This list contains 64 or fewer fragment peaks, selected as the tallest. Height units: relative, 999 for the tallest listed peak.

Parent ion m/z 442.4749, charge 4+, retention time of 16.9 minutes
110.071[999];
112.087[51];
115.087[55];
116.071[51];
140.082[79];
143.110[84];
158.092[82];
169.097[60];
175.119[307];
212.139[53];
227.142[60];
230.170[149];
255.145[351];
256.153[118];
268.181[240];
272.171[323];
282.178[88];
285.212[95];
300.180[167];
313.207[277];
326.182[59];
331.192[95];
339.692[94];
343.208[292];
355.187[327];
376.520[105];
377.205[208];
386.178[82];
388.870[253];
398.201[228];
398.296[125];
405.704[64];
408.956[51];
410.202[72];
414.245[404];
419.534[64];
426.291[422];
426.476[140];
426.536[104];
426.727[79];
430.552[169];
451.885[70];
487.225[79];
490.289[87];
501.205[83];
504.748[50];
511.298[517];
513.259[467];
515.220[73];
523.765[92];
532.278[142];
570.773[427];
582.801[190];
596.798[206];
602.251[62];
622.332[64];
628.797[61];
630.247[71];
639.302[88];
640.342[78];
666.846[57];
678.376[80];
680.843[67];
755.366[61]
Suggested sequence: [TMT6plex]-M[Oxidation]LHDNRDEPAAPR, probability 99%
Modified residues: a TMT 6/10/11-plex tag on the N-terminus and oxidation on M1
Theoretical neutral mass: 1765.8733 Da
Precursor mass error: -1.6 ppm
Matched intensity: 64%
Bond coverage: 11 of 12
Protein: PDZ and LIM domain protein 3 (Pdlim3, Q66HS7)
Protein positions: 235-247
Order taken from the database: N5-R6
Fragment annotation:
- 110.071: immonium H
- 112.087: immonium R-NH3
- 158.092: y1-NH3
- 169.097: int PA
- 175.119: y1
- 230.170: cleaved tag
- 255.145: y2-NH3
- 256.153: y5++
- 272.171: y2
- 326.182: y3-NH3
- 343.208: y3
- 376.520: b7+++
- 377.205: b1
- 386.178: int DNR
- 414.245: y4
- 419.534: b8+++
- 426.291: b2-CH4SO
- 426.476: p-CH4SO++++
- 426.536: y11+++
- 426.727: p-CH4SO++++ M+1
- 451.885: b9+++
- 490.289: b2
- 501.205: int DNRD
- 504.748: y9-NH3++
- 511.298: y5
- 513.259: y9++
- 515.220: int NRDE
- 570.773: y10++
- 622.332: y6-H2O
- 628.797: b8++
- 639.302: y11++
- 640.342: y6
- 678.376: b4-CH4SO
- 755.366: y7

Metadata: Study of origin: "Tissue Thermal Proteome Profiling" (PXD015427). Derived from Rattus norvegicus. The protease here was trypsin. Fragmentation was carried out by HCD, with Q Exactive as the instrument.